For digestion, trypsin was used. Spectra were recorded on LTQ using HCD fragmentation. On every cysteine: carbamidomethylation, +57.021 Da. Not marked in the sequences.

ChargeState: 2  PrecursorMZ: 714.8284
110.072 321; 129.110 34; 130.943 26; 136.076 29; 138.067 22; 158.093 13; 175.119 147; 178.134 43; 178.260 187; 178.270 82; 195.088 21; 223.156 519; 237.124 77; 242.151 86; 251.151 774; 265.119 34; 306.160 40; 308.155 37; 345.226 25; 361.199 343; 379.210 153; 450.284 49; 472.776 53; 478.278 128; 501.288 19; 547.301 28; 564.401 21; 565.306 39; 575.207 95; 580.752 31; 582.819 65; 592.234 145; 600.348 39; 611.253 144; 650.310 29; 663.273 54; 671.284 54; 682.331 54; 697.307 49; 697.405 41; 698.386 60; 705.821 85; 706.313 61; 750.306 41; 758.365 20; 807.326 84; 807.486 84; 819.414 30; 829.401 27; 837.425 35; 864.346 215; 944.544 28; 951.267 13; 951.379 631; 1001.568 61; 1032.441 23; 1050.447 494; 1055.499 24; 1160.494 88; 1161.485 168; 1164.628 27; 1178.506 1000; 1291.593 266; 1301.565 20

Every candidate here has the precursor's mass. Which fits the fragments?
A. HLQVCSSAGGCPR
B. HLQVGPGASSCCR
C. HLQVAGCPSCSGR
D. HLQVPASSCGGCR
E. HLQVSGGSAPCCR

Chosen: E (HLQVSGGSAPCCR).

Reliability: 0.99
Interpreted peaks: {"110.072": "immonium H", "158.093": "y1-NH3+", "175.119": "y1+", "223.156": "a2+", "242.151": "internal-LQ", "251.151": "b2+", "361.199": "b3-H2O+", "379.210": "b3+", "450.284": "a4+", "478.278": "b4+", "547.301": "b5-H2O+", "565.306": "b5+", "575.207": "y4-NH3+", "580.752": "y11-H2O++", "592.234": "y4+", "663.273": "y5+", "705.821": "p-H2O++", "706.313": "p-NH3++", "750.306": "y6+", "807.326": "y7+", "819.414": "b9-H2O+", "837.425": "b9+", "864.346": "y8+", "951.379": "y9+", "1032.441": "y10-H2O+", "1050.447": "y10+", "1160.494": "y11-H2O+", "1161.485": "y11-NH3+", "1178.506": "y11+", "1291.593": "y12+"}